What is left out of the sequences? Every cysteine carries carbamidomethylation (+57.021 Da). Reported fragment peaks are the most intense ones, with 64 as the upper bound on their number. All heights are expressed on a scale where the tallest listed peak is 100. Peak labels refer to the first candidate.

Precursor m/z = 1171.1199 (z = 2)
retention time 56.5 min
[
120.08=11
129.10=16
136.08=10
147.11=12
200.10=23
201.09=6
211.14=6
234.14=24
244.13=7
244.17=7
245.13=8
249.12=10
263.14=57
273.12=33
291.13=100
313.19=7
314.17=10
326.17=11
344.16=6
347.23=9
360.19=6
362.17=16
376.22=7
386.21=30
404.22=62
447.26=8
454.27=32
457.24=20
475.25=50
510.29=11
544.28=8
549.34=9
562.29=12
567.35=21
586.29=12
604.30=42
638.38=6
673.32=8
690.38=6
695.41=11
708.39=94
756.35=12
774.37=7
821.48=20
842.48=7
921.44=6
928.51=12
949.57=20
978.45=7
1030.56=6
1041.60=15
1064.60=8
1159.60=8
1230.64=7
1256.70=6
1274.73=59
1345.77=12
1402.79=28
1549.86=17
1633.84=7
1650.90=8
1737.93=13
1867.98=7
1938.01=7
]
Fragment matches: y1 +K (147.11), y2 +S (234.14), y3 +L (347.23), y4 +Y (510.29), y6 +PT (708.39), y7 +L (821.48), y8 +K (949.57), y9 +D (1064.60), y11 +PL (1274.73), y12 +A (1345.77), y13 +G (1402.79), y14 +F (1549.86), y15 +T (1650.90), y16 +S (1737.93), y18 +AE (1938.01), b2 +[Acetyl]-TF (291.13), b3 +L (404.22), b4 +A (475.25), b5 +E (604.30), b15 (1633.84), y1-18 (129.10), y6-18 (690.38), b2-18 (273.12), b3-18 (386.21), b4-18 (457.24), b5-18 (586.29), b6-18 (673.32), b7-18 (774.37), b8-18 (921.44), b9-18 (978.45), a2 (263.14), a3 (376.22), a4 (447.26), internal-AE (201.09), internal-PL (211.14), internal-DK (244.13), internal-TF (249.12), internal-LAE (314.17), internal-PLD (326.17), internal-PTY-18 (344.16), internal-PTY (362.17), internal-PLDK (454.27), internal-PTYLS (562.29), internal-PLDKL (567.35), immonium F (120.08), immonium Y (136.08)
Match: [Acetyl]-TFLAESTFGAPLDKLPTYLSK
How sure: 0.90
Modified residues: acetylation on the N-terminus; Elemental formula: C110H169N23O33; Theoretical neutral mass: 2340.2253 Da; Mass error: -0.0 ppm; Intensity explained: 86%; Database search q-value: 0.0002; Measured neutral mass: 2340.225 Da

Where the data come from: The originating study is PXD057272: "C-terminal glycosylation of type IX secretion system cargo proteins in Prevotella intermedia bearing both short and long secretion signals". Sample species: Prevotella intermedia ATCC 25611 = DSM 20706. Sample details: strain: ATCC 25611; medium: brain-heart infusion and tryptic soy broth with hemin, vitamin K and cysteine; time: 24 h growth. For digestion, trypsin was used. Recorded on Orbitrap Fusion Lumos.